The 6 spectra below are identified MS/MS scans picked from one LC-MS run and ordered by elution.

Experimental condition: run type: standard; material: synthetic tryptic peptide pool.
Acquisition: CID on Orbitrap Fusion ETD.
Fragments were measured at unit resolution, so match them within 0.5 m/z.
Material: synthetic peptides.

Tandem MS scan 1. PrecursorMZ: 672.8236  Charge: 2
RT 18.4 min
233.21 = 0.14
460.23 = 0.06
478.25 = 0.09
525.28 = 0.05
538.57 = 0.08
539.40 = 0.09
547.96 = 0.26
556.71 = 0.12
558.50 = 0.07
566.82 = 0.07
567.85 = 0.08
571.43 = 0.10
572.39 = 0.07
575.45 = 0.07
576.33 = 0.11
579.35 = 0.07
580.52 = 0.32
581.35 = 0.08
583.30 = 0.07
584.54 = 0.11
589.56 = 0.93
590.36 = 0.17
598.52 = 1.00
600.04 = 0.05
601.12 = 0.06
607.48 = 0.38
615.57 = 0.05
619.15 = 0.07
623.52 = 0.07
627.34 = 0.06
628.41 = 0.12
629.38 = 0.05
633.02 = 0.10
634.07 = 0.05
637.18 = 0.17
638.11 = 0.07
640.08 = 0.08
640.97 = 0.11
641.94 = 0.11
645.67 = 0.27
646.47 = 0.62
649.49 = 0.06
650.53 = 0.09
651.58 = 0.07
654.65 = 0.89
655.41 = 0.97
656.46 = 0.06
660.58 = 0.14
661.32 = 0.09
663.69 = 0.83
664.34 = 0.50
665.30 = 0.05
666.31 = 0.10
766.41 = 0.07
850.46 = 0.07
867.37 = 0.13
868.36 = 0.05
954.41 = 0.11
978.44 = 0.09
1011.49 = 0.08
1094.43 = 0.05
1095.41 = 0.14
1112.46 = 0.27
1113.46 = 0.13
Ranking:
1. QTHPTNSTSGTTL | confident, 99%
Explained peaks: y2 = 233.21, y5-H2O = 460.23, y5 = 478.25, b11^2 = 556.71, y11^2 = 558.50, y6 = 579.35, b12^2 = 607.48, b6-H2O = 661.32, precursor-H2O^2 = 663.69, y7 = 666.31, b7 = 766.41, b8-NH3 = 850.46, b8 = 867.37, b8 M+1 = 868.36, b9 = 954.41, y10 = 978.44, b10 = 1011.49, b11-H2O = 1094.43, b11-NH3 = 1095.41, b11 = 1112.46, b11 M+1 = 1113.46

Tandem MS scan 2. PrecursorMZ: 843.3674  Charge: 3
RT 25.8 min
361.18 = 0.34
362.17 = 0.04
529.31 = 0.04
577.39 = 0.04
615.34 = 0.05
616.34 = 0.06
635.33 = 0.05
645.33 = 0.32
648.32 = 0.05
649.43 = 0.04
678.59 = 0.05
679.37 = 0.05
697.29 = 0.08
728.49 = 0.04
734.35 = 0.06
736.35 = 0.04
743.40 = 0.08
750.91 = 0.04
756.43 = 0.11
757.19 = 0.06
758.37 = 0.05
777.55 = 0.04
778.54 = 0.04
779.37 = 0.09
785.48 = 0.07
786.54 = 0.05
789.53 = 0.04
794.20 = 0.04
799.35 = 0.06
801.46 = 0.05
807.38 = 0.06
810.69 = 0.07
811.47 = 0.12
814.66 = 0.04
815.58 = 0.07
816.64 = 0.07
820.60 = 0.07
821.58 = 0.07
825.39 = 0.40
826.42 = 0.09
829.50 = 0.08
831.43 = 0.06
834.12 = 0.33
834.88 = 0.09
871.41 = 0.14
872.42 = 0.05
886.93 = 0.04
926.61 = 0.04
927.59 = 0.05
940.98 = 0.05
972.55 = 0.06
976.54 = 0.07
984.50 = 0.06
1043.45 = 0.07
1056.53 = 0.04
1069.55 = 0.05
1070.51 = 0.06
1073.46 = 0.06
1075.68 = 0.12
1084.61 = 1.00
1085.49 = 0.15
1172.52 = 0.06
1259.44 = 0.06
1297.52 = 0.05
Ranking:
1. MERPLEN[Deamidated]GDESPDSQGHATDWR | confident, 98%
Explained peaks: y2 = 361.18, y2 M+1 = 362.17, y4 = 577.39, y11^2 = 635.33, y5 = 648.32, b13^2 = 736.35, y13^2 = 743.40, b6 = 756.43, b21-H2O^3 or b14^2 = 779.37, y7-NH3 = 825.39, y7-NH3 M+1 = 826.42, y15^2 = 829.50, b7 = 871.41, y16^2 = 886.93, b17^2 = 940.98, b18^2 = 976.54, b9 = 1043.45, y19^2 = 1056.53, b20-H2O^2 = 1075.68, b20^2 = 1084.61, b11 = 1259.44

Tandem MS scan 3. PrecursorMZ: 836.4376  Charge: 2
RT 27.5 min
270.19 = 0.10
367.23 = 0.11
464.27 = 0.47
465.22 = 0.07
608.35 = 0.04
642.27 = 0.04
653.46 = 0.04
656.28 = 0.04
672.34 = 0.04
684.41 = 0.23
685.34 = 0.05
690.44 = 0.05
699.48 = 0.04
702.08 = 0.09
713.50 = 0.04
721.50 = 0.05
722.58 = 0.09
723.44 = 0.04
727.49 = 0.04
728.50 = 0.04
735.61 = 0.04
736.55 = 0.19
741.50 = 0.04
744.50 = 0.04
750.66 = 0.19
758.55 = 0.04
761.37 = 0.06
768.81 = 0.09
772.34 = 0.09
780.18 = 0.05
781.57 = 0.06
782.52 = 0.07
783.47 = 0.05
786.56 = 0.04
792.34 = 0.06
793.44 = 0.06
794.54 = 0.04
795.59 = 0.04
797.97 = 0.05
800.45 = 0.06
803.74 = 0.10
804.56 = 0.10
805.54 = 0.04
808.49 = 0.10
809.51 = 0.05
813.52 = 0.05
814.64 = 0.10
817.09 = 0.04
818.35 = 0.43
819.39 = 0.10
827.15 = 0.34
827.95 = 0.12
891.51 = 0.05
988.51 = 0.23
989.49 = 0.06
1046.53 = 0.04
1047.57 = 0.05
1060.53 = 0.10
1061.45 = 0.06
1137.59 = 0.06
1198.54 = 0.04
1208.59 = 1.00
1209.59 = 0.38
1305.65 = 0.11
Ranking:
1. TRSEPLPPSATAPPPPG | confident, 99%
Explained peaks: y3 = 270.19, y4 = 367.23, y5 = 464.27, y5 M+1 = 465.22, b6 = 684.41, b6 M+1 = 685.34, b14^2 = 702.08, b15^2 = 750.66, b7 = 781.57, precursor-H2O^2 = 827.15, y10 = 891.51, y11 = 988.51, y11 M+1 = 989.49, b11 = 1137.59, b12 = 1208.59, b12 M+1 = 1209.59, b13 = 1305.65

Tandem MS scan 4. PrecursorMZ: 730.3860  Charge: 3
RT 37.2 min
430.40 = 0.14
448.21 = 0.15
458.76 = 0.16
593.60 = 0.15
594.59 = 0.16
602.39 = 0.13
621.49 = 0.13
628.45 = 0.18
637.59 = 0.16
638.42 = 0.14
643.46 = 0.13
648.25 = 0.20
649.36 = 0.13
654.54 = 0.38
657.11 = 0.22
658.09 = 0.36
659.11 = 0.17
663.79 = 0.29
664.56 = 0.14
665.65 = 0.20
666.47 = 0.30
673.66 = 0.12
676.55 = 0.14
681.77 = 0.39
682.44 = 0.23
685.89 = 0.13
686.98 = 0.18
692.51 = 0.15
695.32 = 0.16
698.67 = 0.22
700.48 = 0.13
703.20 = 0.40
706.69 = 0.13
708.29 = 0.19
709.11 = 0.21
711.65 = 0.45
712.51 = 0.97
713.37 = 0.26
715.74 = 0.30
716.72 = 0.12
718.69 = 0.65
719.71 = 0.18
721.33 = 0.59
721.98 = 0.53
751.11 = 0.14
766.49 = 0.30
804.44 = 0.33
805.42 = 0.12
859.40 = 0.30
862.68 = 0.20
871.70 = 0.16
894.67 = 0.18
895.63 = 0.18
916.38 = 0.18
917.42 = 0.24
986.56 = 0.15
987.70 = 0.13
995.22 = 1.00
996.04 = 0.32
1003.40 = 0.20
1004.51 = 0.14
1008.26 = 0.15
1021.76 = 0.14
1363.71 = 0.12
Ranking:
1. ISLTRPGSSSLSSGPNSILC[Carbamidomethyl]R | fairly confident, 90%
Explained peaks: y3 = 448.21, y8^2 = 458.76, y11^2 = 602.39, b13-H2O^2 = 628.45, y5 = 648.25, y7 = 859.40, b18-H2O^2 = 862.68, b18^2 = 871.70, y8 = 916.38, b10 = 986.56, y19^2 = 995.22, y9 = 1003.40, y9 M+1 = 1004.51, b20^2 = 1008.26

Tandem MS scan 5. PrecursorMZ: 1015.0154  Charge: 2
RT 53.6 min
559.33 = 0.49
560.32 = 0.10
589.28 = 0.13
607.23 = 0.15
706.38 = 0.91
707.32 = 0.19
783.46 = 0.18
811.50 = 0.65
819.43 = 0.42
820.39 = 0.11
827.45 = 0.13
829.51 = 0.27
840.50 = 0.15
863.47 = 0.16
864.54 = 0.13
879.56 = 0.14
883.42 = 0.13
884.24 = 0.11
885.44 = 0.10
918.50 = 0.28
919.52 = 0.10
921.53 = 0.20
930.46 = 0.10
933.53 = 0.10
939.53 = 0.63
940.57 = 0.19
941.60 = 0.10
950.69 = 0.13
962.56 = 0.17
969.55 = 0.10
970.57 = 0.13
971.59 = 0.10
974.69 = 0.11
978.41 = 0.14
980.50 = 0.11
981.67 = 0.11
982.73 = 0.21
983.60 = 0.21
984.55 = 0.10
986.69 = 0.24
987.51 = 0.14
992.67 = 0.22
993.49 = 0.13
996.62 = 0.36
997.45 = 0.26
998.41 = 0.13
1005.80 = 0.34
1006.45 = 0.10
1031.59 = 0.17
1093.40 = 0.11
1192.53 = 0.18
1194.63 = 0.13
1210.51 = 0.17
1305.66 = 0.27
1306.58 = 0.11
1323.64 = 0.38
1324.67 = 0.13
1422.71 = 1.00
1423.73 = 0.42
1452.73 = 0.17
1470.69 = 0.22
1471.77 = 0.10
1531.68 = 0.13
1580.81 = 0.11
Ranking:
1. YVDAGTPMYLVIFPEGTR | fairly confident, 90%
Explained peaks: y5 = 559.33, y5 M+1 = 560.32, b6-H2O = 589.28, b6 = 607.23, y6 = 706.38, y6 M+1 = 707.32, y7 = 819.43, y7 M+1 = 820.39, y8 = 918.50, y8 M+1 = 919.52, y17^2 = 933.53, b9-H2O = 980.50, precursor-H2O^2 = 1005.80, y9 = 1031.59, b10-H2O = 1093.40, b11-H2O = 1192.53, y10 = 1194.63, b11 = 1210.51, b12-H2O = 1305.66, b12-H2O M+1 = 1306.58, b12 = 1323.64, b12 M+1 = 1324.67, y12 = 1422.71, y12 M+1 = 1423.73, b13-H2O = 1452.73, b13 = 1470.69, b13 M+1 = 1471.77, y14 = 1580.81

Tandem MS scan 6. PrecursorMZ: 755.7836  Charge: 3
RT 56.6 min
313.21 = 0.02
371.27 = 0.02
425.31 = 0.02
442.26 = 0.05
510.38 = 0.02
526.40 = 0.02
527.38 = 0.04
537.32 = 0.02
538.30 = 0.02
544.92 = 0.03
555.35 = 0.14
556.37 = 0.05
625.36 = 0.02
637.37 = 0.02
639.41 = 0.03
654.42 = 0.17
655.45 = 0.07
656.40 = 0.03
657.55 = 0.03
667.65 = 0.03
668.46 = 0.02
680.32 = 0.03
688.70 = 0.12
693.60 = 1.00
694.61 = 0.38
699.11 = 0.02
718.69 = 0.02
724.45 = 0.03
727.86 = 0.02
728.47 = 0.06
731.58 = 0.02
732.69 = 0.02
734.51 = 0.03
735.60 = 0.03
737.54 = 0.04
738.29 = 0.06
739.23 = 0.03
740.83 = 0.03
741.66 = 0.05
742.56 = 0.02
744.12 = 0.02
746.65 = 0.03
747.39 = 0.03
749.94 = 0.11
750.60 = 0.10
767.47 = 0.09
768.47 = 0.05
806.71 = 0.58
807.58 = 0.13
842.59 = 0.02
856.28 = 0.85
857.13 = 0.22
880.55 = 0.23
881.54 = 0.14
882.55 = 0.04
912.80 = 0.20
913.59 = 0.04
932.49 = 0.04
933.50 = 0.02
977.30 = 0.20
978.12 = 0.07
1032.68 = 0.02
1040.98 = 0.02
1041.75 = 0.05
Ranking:
1. ALQEIVILPSLRPELFTGLR | confident, 99%
Explained peaks: b3 = 313.21, b4 = 442.26, a5 = 527.38, b5 = 555.35, b5 M+1 = 556.37, b6-NH3 = 637.37, b6 = 654.42, b6 M+1 = 655.45, y12^2 = 693.60, b7 = 767.47, b7 M+1 = 768.47, y14^2 = 806.71, y15^2 = 856.28, b8 = 880.55, b8 M+1 = 881.54, y16^2 = 912.80, y8 = 932.49, y8 M+1 = 933.50, y17^2 = 977.30